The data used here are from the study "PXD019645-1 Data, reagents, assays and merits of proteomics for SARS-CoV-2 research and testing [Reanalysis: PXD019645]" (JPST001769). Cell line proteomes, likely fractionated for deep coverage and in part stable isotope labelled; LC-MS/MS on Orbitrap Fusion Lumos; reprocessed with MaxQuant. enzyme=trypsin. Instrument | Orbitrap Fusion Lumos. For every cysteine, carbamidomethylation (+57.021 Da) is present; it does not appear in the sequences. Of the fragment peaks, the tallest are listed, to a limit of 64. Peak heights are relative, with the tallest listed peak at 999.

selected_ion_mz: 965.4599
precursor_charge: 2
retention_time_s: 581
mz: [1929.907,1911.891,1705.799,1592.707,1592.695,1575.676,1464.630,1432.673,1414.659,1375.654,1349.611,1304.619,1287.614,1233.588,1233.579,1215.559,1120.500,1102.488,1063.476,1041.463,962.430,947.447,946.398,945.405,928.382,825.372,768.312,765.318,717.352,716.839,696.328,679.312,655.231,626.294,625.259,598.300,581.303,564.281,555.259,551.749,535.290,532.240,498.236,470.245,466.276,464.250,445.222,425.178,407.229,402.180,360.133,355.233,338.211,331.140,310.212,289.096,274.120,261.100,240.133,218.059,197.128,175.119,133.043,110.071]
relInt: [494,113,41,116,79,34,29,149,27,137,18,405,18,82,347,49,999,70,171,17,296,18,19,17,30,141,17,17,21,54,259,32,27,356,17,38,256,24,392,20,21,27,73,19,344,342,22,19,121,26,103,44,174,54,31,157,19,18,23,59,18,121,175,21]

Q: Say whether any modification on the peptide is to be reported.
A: Yes. What should be reported: cyclisation to pyroglutamate on the N-terminus.

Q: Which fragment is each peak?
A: 110.071: imm H; 133.043: imm C(cam); 175.119: y1; 197.128: a2; 218.059: internal CG; 274.120: internal LC; 289.096: internal CGA; 310.212: a3; 331.140: internal LCG; 360.133: internal CGAA; 402.180: internal LCGA; 425.178: internal GTHE; 466.276: y3; 470.245: a4; 498.236: b4; 532.240: y8++; 551.749: y9-H2O++; 555.259: b5; 564.281: y4-NH3; 581.303: y4; 598.300: a6; 626.294: b6; 696.328: y5; 716.839: y13++; 825.372: y6; 945.405: y7-NH3; 962.430: y7; 1063.476: y8; 1102.488: y9-H2O; 1120.500: y9; 1233.588: y10; 1304.619: y11; 1349.611: b13; 1375.654: y12; 1414.659: y13-H2O; 1432.673: y13; 1464.630: b14; 1575.676: y14-NH3; 1705.799: y15; 1929.907: parent

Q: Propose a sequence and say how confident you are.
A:
* (-17.03)-QLLCGAAIGTHEDDKYR [very high]